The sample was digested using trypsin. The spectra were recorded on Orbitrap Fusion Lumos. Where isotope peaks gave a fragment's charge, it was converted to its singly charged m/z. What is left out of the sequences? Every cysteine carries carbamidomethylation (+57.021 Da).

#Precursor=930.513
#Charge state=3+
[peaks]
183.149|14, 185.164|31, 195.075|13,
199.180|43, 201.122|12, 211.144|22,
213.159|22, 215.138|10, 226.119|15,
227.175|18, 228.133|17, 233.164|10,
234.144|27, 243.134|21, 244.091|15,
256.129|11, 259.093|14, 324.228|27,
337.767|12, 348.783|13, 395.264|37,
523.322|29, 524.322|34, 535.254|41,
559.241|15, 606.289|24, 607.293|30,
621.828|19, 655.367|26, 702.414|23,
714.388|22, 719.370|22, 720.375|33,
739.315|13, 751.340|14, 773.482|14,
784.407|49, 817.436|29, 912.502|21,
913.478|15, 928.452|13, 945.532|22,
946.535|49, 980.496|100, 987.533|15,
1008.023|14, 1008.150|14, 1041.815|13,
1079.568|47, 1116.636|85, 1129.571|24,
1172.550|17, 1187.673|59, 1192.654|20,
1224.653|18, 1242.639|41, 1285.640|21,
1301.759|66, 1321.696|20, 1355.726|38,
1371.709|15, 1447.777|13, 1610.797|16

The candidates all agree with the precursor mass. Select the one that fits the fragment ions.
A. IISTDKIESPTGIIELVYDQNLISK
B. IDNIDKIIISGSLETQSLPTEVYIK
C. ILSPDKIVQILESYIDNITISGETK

Option: A; peptide: IISTDKIESPTGIIELVYDQNLISK. The b and y ion matches total 12 for A, 0 for B and 1 for C.

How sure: 99%
Assigned peaks: 980.496 is y8 | 1079.568 is y9 | 199.180 is a2 | 1242.639 is b12 | 1355.726 is b13 | 817.436 is y7 | 234.144 is y2 | 702.414 is y6 | 1192.654 is y10 | 1321.696 is y11 | 621.828 is b12++ | 1224.653 is b12-H2O | 227.175 is b2 | 987.533 is b9 | 256.129 is internal PTG